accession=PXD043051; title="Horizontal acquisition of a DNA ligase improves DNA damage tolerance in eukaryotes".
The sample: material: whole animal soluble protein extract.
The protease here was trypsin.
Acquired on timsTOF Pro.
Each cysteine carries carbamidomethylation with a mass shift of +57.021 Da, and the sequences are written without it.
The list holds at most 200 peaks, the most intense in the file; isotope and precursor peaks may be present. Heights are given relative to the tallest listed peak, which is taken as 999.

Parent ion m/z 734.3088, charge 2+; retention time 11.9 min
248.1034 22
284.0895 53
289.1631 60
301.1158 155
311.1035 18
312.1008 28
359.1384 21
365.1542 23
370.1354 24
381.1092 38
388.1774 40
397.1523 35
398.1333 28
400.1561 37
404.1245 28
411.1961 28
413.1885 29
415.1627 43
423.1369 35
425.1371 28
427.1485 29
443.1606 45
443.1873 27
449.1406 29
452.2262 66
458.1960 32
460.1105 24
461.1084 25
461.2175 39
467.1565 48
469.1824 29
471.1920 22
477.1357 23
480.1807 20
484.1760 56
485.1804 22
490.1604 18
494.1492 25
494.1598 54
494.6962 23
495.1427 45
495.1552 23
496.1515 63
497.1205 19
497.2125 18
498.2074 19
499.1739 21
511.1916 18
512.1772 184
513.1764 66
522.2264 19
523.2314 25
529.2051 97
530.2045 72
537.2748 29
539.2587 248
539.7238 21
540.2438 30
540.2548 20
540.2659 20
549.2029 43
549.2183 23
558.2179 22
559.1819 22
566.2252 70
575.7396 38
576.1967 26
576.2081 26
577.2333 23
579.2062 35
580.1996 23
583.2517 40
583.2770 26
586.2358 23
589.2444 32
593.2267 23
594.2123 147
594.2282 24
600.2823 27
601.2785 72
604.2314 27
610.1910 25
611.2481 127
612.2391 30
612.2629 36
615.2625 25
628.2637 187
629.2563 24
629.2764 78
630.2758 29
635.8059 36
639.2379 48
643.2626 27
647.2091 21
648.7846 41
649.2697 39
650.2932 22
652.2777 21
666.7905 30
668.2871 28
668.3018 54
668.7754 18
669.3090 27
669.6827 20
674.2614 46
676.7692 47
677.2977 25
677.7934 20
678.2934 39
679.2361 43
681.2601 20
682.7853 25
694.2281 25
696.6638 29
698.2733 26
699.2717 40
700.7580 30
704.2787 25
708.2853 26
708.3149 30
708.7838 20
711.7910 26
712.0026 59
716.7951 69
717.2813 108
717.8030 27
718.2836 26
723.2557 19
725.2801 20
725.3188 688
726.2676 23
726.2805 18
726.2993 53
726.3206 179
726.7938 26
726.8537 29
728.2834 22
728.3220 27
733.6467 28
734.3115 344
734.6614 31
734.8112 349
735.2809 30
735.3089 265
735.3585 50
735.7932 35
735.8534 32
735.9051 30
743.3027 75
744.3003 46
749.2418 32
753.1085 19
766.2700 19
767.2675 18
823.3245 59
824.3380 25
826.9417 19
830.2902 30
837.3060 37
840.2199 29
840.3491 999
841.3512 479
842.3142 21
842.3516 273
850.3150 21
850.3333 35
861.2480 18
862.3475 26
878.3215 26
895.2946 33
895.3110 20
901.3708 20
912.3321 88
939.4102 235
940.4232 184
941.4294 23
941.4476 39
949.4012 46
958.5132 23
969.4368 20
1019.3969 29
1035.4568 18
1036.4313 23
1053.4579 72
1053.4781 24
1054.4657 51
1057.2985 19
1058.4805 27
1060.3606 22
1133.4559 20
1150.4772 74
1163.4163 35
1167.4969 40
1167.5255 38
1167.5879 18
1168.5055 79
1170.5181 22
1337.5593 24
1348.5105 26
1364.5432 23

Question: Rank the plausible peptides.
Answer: NGENNVDGESYNR
How sure: confident, 99%

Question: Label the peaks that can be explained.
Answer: 289.1631 y2, 452.2262 y3, 539.2587 y4, 668.3018 y5, 725.3188 y6, 840.3491 y7, 939.4102 y8, 1053.4579 y9, 1167.4969 y10, 648.7846 y11^2, 677.2977 y12^2, 301.1158 b3, 415.1627 b4, 529.2051 b5, 628.2637 b6, 743.3027 b7, 522.2264 y4-17, 650.2932 y5-18, 708.2853 y6-17, 823.3245 y7-17, 1035.4568 y9-18, 1036.4313 y9-17, 1150.4772 y10-17, 575.7396 y10-17^2, 668.2871 y12-18^2, 668.7754 y12-17^2, 284.0895 b3-17, 397.1523 b4-18, 398.1333 b4-17, 511.1916 b5-18, 512.1772 b5-17, 611.2481 b6-17, 725.2801 b7-18, 726.2676 b7-17, 912.3321 b9-17, 734.3115 p^2, 443.1873 int NNVD, 513.1764 b5-17 13C, 669.3090 y5 13C, 677.7934 y12^2 13C, 726.2805 b7-18 13C, 734.8112 p^2 13C, 735.3089 p^2 13C2, 744.3003 b7 13C, 841.3512 y7 13C, 842.3516 y7 13C2, 1054.4657 y9 13C

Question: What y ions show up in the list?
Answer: y2, y3, y4, y5, y6, y7, y8, y9, y10, y11 and y12.

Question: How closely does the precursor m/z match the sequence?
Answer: From the calculated m/z, 734.3084, an error of +0.6 ppm follows.